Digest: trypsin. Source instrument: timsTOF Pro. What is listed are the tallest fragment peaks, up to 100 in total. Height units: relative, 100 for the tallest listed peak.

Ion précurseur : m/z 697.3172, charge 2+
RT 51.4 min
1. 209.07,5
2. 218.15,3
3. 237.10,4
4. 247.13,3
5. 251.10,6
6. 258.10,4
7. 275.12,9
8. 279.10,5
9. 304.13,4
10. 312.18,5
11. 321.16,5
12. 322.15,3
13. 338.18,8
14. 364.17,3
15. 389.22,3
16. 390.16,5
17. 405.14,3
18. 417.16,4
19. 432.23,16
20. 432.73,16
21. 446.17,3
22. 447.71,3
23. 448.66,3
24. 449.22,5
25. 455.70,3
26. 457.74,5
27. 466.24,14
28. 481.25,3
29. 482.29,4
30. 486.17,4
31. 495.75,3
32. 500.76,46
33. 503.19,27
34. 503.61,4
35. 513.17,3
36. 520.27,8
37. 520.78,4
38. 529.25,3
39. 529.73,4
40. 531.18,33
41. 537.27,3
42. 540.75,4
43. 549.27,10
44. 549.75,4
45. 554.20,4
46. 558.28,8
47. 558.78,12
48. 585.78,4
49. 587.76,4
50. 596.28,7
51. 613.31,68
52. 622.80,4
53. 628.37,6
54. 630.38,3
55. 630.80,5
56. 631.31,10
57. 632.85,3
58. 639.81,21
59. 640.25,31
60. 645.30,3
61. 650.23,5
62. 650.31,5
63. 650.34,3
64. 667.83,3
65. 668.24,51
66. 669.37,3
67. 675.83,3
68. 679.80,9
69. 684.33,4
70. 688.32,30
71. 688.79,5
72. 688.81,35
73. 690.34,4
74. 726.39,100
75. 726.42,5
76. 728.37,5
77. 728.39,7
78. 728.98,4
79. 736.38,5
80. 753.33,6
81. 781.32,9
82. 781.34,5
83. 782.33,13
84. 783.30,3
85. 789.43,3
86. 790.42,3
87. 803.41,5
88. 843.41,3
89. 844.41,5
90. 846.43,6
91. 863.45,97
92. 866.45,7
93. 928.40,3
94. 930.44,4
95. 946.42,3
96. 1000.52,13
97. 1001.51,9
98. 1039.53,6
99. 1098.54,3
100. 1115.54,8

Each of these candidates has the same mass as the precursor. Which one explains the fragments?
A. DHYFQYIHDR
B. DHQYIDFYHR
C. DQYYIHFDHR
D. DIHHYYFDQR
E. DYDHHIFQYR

E
Count of matched b and y ions: 1 for A, 1 for B, 1 for C, 1 for D and 16 for E.

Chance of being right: 99%
Ions assigned: 247.13 = HH-CO internal, 251.10 = a2, 275.12 = HH internal, 279.10 = b2, 321.16 = y2-NH3, 338.18 = y2, 389.22 = IFQ internal, 432.23 = y6^2+, 432.73 = y6^2+ M+1, 449.22 = y3-NH3, 455.70 = b7-H2O^2+, 466.24 = y3, 500.76 = y7^2+, 503.19 = a4, 513.17 = b4-H2O, 531.18 = b4, 549.27 = y8-H2O^2+, 558.28 = y8^2+, 596.28 = y4-NH3, 613.31 = y4, 630.80 = y9-H2O^2+, 639.81 = y9^2+, 640.25 = a5, 650.23 = b5-H2O, 668.24 = b5, 688.32 = precursor-H2O^2+, 688.81 = precursor-NH3^2+, 726.39 = y5, 753.33 = a6, 781.32 = b6, 846.43 = y6-NH3, 863.45 = y6, 928.40 = b7, 1000.52 = y7, 1115.54 = y8